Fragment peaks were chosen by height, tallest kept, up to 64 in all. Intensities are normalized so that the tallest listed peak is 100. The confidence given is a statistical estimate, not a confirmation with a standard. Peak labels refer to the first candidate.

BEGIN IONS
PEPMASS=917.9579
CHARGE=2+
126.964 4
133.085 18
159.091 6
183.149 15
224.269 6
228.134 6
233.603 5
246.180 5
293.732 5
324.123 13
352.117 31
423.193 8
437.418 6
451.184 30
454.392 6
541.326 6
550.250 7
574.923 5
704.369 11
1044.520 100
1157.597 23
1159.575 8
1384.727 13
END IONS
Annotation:
| m/z | ion |
|---|---|
| 704.369 | y7 |
| 1044.520 | y10 |
| 1157.597 | y11 |
| 1384.727 | y13 |
| 352.117 | b3 |
| 451.184 | b4 |
| 550.250 | b5 |
| 324.123 | a3 |
| 228.134 | int. VQ |
| 159.091 | Imm-W |
Peptide call: C(triox)SLVVQIPGWSGLSNAR (tentative, 40%)

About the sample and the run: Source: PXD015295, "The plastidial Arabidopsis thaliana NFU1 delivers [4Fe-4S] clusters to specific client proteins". Species sampled: Arabidopsis thaliana. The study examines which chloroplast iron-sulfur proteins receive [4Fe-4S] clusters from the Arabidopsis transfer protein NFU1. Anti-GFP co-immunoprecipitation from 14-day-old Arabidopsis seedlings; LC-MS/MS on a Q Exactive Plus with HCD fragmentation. Sample conditions: material: seedlings; time: 14 days; extract: anti-GFP co-immunoprecipitate. Proteins were proteolysed with trypsin. Note that fragments of known charge are reported as if singly charged.